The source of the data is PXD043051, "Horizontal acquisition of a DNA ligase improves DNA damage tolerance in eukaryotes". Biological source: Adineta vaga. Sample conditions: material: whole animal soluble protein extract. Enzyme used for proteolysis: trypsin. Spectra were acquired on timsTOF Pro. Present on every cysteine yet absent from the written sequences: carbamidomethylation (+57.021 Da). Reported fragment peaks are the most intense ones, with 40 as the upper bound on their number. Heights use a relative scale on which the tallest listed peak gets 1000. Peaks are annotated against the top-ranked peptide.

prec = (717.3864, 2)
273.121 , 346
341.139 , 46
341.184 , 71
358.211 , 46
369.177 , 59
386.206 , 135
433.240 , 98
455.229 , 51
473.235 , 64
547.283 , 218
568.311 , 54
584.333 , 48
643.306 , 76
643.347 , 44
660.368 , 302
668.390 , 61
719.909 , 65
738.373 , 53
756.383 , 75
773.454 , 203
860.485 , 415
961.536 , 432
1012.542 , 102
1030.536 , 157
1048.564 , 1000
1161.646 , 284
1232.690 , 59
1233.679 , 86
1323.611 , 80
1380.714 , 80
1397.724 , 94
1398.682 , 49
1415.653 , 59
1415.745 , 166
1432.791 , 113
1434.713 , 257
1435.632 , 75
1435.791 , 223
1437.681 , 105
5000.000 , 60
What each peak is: 433.24: y4, 547.28: y5, 660.37: y6, 773.45: y7, 860.49: y8, 961.54: y9, 1048.56: y10, 1161.65: y11, 1232.69: y12, 273.12: b3, 386.21: b4, 473.24: b5, 643.35: y6-NH3, 369.18: b4-NH3, 455.23: b5-H2O, 643.31: b7-H2O, 756.38: b8-H2O, 358.21: a4
Sequences that fit: {"SNALSTSIINTANK": "high, 99%"}
Molecular formula: C59H104N18O23; Theoretical neutral mass: 1432.7522 Da; Residues whose order the peaks leave open: S1-N2, T11-K14